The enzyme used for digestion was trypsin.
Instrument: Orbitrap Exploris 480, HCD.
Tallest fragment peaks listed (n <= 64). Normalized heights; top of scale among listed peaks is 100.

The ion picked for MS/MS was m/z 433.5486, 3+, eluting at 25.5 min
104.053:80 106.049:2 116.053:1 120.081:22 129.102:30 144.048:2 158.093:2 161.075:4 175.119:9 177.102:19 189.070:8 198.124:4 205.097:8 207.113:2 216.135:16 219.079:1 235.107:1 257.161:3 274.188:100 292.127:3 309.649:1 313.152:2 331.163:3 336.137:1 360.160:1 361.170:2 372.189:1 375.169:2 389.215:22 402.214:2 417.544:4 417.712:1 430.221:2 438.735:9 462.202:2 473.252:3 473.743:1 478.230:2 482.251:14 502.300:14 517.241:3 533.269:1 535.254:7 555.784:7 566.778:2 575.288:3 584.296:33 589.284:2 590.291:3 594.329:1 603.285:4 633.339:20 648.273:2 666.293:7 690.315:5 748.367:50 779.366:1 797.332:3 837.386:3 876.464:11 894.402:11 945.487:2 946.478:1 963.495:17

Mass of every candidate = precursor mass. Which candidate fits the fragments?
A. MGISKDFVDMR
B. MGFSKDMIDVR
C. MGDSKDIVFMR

Result: B, MGFSKDMIDVR. Matched b and y ions stand at 5 for A, 16 for B and 4 for C.

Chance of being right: 99%
Peaks accounted for: 104.053 [imm M] | 120.081 [imm F] | 158.093 [y1-NH3] | 161.075 [a2] | 175.119 [y1] | 177.102 [int(GF-CO)] | 189.070 [b2] | 198.124 [int(SK-H2O)] | 205.097 [int(GF)] | 207.113 [int(FS-CO)] | 216.135 [int(SK)] | 235.107 [int(FS)] | 257.161 [y2-NH3] | 274.188 [y2] | 292.127 [int(GFS)] | 313.152 [int(SKD-H2O)] | 331.163 [int(SKD)] | 336.137 [b3] | 360.160 [int(DMI)] | 372.189 [y3-NH3] | 375.169 [int(KDM)] | 389.215 [y3] | 430.221 [y7-NH3^2+] | 438.735 [y7^2+] | 462.202 [int(SKDM)] | 473.743 [y8-NH3^2+] | 478.230 [int(FSKD)] | 482.251 [y8^2+] | 502.300 [y4] | 555.784 [y9^2+] | 575.288 [y10-H2O^2+] | 584.296 [y10^2+] | 633.339 [y5] | 666.293 [b6] | 748.367 [y6] | 797.332 [b7] | 876.464 [y7] | 945.487 [y8-H2O] | 963.495 [y8]